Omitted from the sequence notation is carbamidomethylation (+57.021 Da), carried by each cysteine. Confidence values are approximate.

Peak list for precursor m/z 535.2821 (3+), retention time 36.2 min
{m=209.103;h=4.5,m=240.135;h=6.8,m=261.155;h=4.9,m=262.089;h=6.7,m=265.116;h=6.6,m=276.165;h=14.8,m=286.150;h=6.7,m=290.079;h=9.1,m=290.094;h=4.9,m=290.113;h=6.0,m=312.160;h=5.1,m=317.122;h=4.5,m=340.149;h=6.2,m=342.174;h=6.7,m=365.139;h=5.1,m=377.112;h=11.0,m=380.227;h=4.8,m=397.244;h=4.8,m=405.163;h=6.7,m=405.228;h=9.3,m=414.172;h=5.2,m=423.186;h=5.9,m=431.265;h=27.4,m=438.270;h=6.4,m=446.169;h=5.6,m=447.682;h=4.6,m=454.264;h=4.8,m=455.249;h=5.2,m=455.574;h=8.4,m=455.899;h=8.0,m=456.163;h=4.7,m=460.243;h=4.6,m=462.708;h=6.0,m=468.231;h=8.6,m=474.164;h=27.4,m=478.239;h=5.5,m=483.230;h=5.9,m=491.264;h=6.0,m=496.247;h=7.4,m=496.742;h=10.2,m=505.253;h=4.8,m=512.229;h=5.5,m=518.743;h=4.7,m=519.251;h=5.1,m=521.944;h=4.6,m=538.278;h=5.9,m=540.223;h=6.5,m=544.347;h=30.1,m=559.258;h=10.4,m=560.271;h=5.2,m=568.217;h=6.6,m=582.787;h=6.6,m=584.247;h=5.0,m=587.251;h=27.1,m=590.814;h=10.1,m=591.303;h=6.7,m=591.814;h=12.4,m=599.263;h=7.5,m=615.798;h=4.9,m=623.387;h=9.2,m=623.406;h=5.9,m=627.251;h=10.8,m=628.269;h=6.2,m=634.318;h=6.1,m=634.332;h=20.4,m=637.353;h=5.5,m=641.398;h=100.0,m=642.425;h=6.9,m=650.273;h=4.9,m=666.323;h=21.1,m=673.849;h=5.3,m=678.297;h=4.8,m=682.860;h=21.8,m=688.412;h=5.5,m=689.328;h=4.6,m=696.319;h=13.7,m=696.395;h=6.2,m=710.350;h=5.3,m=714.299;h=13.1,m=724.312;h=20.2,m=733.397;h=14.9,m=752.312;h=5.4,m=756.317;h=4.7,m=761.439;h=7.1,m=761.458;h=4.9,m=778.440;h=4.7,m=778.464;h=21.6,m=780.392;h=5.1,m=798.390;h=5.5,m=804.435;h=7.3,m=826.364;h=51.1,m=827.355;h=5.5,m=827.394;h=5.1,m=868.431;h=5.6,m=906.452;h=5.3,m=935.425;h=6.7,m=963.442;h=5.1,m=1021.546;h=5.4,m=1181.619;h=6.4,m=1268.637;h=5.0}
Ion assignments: 261.155 (y3), 431.265 (y5), 544.347 (y6), 641.398 (y7), 778.464 (y8), 590.814 (y11^2+), 634.332 (y12^2+), 682.860 (y13^2+), 455.574 (y13^3+), 240.135 (b2), 584.247 (b5), 826.364 (b7), 963.442 (b8), 615.798 (b11^2+), 761.439 (y8-NH3), 673.849 (y13-H2O^2+), 798.390 (a7), 377.112 (SCE internal), 405.228 (HPLG internal), 438.270 (PLGIG internal), 474.164 (PSCE internal), 540.223 (CEIH internal), 587.251 (PSCEI internal), 724.312 (PSCEIH internal)
Sequences that fit:
* (pyro)-QKPSCEIHPLGIGGK	0.99
Modified residues: cyclisation to pyroglutamate on the N-terminus
Calculated mass: 1602.8188 Da
Mass error: +3.5 ppm
Explained intensity: 47%
Bond coverage: 10 of 14
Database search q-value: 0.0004
Measured neutral mass: 1602.824 Da
Stretches of unproven order: Q1-K2, E6-I7, G13-K15

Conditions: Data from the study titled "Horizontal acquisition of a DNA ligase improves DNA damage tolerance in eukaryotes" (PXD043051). Source species: Adineta vaga. Protein cleavage by trypsin. Data were collected on timsTOF Pro.